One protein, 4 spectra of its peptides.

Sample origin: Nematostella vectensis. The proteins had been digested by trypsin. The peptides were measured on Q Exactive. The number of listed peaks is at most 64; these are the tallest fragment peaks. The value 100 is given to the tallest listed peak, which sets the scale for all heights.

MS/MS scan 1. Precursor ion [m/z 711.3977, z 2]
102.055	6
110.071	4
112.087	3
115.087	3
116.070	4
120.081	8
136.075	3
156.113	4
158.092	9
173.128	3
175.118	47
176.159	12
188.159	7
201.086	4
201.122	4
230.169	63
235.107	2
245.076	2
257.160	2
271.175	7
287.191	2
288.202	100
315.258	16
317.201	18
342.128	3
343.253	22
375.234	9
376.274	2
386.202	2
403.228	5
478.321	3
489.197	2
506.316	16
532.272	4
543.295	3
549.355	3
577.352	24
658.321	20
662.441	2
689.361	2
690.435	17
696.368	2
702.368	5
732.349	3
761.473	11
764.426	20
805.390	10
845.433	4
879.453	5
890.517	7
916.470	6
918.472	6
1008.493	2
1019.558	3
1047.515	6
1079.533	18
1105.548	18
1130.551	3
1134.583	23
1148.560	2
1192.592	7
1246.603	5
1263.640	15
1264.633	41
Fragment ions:
175.12 → y_1
288.20 → y_2
403.23 → y_3
532.27 → y_4
732.35 → y_6
845.43 → y_7
916.47 → y_8
1079.53 → y_9
343.25 → b_1
506.32 → b_2
577.35 → b_3
690.44 → b_4
761.47 → b_5
890.52 → b_6
1019.56 → b_7
1134.58 → b_8
158.09 → y_1-NH3
271.18 → y_2-NH3
386.20 → y_3-NH3
315.26 → a_1
478.32 → a_2
549.36 → a_3
662.44 → a_4
201.09 → int AE
235.11 → int YA
245.08 → int ED
102.06 → Imm-E
112.09 → Imm-R-NH3
136.08 → Imm-Y
230.17 → intact tag
Ranking:
1) [+229.1629]-IYAIAEEDLR - near certain, 99%

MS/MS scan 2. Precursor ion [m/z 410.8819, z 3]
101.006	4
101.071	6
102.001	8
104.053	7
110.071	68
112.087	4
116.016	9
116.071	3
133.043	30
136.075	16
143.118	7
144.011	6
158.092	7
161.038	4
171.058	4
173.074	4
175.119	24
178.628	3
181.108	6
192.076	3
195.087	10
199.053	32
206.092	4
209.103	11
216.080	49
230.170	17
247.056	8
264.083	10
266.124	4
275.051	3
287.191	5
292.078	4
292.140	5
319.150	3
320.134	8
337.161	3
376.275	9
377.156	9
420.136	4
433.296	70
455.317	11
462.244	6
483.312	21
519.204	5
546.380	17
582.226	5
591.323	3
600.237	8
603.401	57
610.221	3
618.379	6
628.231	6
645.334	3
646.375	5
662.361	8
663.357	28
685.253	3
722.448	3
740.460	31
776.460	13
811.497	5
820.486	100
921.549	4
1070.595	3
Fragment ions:
376.28 → y_1
433.30 → y_2
546.38 → y_3
603.40 → y_4
740.46 → y_5
811.50 → y_6
1070.60 → y_8
292.08 → b_2
420.14 → b_3
628.23 → b_5
685.25 → b_6
610.22 → b_5-H2O
133.04 → a_1
264.08 → a_2
600.24 → a_5
266.12 → int AHG
337.16 → int QAH
101.07 → Imm-Q
104.05 → Imm-M
110.07 → Imm-H
230.17 → intact tag
Ranking:
1) C[+57.0215]MQAHGIGK[+229.1629] - near certain, 99%

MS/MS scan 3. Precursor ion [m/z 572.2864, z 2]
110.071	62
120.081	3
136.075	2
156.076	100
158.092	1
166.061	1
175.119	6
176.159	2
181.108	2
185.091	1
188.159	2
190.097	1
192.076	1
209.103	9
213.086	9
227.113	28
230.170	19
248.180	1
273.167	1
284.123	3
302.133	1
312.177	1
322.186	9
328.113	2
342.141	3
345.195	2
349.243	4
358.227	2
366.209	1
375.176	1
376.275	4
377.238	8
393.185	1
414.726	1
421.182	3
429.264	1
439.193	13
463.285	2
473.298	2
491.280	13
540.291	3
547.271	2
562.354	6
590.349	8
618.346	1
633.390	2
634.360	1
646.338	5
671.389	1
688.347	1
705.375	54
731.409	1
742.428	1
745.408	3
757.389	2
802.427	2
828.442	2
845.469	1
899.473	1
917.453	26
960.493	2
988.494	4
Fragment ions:
156.08 → y_1
227.11 → y_2
342.14 → y_3
439.19 → y_4
377.24 → b_1
491.28 → b_2
590.35 → b_3
705.38 → b_4
802.43 → b_5
917.45 → b_6
988.49 → b_7
209.10 → y_2-H2O
421.18 → y_4-H2O
688.35 → b_4-NH3
349.24 → a_1
463.29 → a_2
562.35 → a_3
960.49 → a_7
185.09 → int DP-CO
213.09 → int DP
284.12 → int PDA
328.11 → int DPD
110.07 → Imm-H
120.08 → Imm-F
230.17 → intact tag
Ranking:
1) [+229.1629]-FNVDPDAH - near certain, 99%

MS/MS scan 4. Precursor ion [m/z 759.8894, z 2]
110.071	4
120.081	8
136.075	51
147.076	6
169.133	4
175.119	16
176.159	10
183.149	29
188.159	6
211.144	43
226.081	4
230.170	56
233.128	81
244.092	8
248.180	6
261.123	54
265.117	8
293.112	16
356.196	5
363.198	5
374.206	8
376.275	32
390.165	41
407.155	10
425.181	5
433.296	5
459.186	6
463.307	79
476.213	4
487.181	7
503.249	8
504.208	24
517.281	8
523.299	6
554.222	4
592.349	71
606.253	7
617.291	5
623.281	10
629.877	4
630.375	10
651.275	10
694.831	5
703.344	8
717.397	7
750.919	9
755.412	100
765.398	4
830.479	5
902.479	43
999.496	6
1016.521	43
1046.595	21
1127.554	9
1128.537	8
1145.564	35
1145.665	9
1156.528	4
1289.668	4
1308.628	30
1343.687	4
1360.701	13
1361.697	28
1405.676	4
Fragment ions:
376.28 → y_1
463.31 → y_2
592.35 → y_3
755.41 → y_4
902.48 → y_5
1016.52 → y_6
1145.56 → y_7
1308.63 → y_8
1405.68 → y_9
703.34 → y_9^2
211.14 → b_2
374.21 → b_3
503.25 → b_4
617.29 → b_5
999.50 → y_6-NH3
1127.55 → y_7-H2O
1128.54 → y_7-NH3
694.83 → y_9-NH3^2
356.20 → b_3-H2O
183.15 → a_2
226.08 → int EN-H2O
233.13 → int PY-CO
244.09 → int EN
261.12 → int PY
265.12 → int YE-CO
293.11 → int YE
390.17 → int PYE
407.16 → int YEN
425.18 → int NFY
504.21 → int PYEN
554.22 → int YENF
651.28 → int PYENF
120.08 → Imm-F
136.08 → Imm-Y
230.17 → intact tag
Ranking:
1) IPYENFYESK[+229.1629] - near certain, 99%

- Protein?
  Failed axon connections homolog (NEMVEDRAFT_v1g98829, A7RZI7).

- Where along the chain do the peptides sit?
  IPYENFYESK (31-40), FNVDPDAH (72-79), CMQAHGIGK (141-149), IYAIAEEDLR (155-164).

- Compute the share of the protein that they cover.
  They account for 37 of the protein's 230 residues (16%).